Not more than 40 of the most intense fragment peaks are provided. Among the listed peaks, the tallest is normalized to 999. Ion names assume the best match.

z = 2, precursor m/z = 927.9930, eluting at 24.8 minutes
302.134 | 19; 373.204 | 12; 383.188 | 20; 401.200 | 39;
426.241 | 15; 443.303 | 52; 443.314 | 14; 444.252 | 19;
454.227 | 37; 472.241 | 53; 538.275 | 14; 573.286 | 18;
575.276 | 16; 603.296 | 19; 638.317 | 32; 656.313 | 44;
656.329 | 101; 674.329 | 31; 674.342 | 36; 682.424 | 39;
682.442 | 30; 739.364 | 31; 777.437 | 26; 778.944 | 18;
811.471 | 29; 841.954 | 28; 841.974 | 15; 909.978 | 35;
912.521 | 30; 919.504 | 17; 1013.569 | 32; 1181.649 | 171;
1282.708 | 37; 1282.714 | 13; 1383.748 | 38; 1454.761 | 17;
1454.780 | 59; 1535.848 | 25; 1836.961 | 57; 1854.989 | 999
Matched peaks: 443.30 y4; 682.42 y7; 811.47 y8; 912.52 y9; 1013.57 y10; 1181.65 y12; 1282.71 y13; 1383.75 y14; 1454.78 y15; 777.44 y16++; 841.95 y17++; 302.13 b3; 401.20 b4; 472.24 b5; 573.29 b6; 674.34 b7; 1535.85 y16-H2O; 383.19 b4-H2O; 454.23 b5-H2O; 656.33 b7-H2O; 1854.99 precursor
Top hit: TAEVATTPATTEPAAPAKK
ID confidence: almost certain
PTMs: none; Error: -1.1 ppm; Protein's organism: Chryseobacterium nematophagum; Order not fixed by the main ion series: T1-A2, P8-A9, P13-A15, P16-K19

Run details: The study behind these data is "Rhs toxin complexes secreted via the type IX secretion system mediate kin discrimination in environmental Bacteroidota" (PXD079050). The sample derives from Chryseobacterium nematophagum. Enzyme: trypsin. Which instrument? timsTOF HT.